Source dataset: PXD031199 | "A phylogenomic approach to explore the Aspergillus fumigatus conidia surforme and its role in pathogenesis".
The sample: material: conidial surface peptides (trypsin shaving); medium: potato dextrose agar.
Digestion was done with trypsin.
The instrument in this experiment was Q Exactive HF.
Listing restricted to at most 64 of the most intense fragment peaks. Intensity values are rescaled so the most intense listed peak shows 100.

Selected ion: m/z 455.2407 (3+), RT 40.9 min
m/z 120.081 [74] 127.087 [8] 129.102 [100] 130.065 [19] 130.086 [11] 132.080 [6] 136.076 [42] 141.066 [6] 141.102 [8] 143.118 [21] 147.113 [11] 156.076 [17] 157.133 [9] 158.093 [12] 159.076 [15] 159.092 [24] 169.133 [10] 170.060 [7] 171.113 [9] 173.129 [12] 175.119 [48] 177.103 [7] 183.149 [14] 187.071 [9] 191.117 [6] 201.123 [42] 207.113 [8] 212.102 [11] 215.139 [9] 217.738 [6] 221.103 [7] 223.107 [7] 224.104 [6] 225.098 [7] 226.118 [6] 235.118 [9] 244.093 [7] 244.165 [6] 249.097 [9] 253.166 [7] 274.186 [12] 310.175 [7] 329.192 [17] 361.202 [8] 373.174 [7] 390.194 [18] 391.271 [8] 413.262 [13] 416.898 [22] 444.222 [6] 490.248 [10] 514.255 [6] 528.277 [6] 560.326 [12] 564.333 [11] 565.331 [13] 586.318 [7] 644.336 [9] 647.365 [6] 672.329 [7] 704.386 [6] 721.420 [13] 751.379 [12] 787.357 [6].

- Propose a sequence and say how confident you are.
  {"DIREEGSFRVR": "99%"}

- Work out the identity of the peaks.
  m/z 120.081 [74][imm(F)] 127.087 [8][n/a] 129.102 [100][n/a] 130.065 [19][n/a] 130.086 [11][n/a] 132.080 [6][n/a] 136.076 [42][n/a] 141.066 [6][n/a] 141.102 [8][n/a] 143.118 [21][n/a] 147.113 [11][n/a] 156.076 [17][n/a] 157.133 [9][n/a] 158.093 [12][y1-NH3] 159.076 [15][n/a] 159.092 [24][n/a] 169.133 [10][n/a] 170.060 [7][n/a] 171.113 [9][n/a] 173.129 [12][n/a] 175.119 [48][y1] 177.103 [7][n/a] 183.149 [14][n/a] 187.071 [9][n/a] 191.117 [6][n/a] 201.123 [42][a2] 207.113 [8][n/a] 212.102 [11][n/a] 215.139 [9][n/a] 217.738 [6][n/a] 221.103 [7][n/a] 223.107 [7][n/a] 224.104 [6][n/a] 225.098 [7][n/a] 226.118 [6][n/a] 235.118 [9][n/a] 244.093 [7][n/a] 244.165 [6][n/a] 249.097 [9][n/a] 253.166 [7][n/a] 274.186 [12][y2] 310.175 [7][n/a] 329.192 [17][n/a] 361.202 [8][y6^2] 373.174 [7][n/a] 390.194 [18][n/a] 391.271 [8][n/a] 413.262 [13][y3-NH3] 416.898 [22][y10^3] 444.222 [6][n/a] 490.248 [10][y8^2] 514.255 [6][b4] 528.277 [6][internal IREE] 560.326 [12][y4-NH3] 564.333 [11][n/a] 565.331 [13][n/a] 586.318 [7][n/a] 644.336 [9][n/a] 647.365 [6][y5-NH3] 672.329 [7][n/a] 704.386 [6][y6-NH3] 721.420 [13][y6] 751.379 [12][n/a] 787.357 [6][b7].